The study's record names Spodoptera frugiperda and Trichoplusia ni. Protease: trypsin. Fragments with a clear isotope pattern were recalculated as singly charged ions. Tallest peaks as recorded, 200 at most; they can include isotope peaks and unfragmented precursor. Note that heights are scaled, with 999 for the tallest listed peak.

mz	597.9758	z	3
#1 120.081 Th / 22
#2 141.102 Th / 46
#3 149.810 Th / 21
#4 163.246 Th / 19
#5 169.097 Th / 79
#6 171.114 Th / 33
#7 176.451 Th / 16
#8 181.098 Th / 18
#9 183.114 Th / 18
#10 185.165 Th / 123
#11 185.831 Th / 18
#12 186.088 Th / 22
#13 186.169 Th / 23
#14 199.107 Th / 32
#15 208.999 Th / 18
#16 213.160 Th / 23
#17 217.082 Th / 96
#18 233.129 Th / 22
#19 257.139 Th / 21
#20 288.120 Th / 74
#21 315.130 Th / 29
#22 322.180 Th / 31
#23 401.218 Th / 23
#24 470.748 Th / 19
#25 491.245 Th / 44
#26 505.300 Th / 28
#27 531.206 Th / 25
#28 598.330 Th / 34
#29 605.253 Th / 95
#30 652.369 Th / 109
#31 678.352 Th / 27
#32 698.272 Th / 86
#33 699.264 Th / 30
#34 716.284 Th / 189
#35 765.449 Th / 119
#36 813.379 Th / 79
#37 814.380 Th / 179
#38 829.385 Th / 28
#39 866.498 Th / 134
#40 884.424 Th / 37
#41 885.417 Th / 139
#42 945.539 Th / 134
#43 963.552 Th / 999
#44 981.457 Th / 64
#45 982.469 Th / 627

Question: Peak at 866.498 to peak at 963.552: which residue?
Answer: The interval measures 97.054 and matches proline (P), residue mass 97.053.

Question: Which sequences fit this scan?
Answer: TDAAGDGQIPTLFASISK
Posterior probability: 0.99
Also possible: nothing close

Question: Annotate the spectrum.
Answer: 505.300: y5, 652.369: y6, 765.449: y7, 866.498: y8, 963.552: y9, 217.082: b2, 288.120: b3, 531.206: b6, 716.284: b8, 945.539: y9-H2O, 698.272: b8-H2O, 699.264: b8-NH3, 171.114: internal PT-CO, 181.098: internal PT-H2O, 186.088: internal GQ, 199.107: internal PT, 315.130: internal DAAG, 120.081: imm(F)

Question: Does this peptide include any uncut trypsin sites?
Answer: No site was missed.

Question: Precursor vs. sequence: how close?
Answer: Against the calculated m/z of 597.9756, the error is +0.3 ppm.

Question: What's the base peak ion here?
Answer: The peak at m/z 963.552 comes from y9, that is, the last 9 residues (PTLFASISK), charge 1+.

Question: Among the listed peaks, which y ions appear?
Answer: y5, y6, y7, y8 and y9.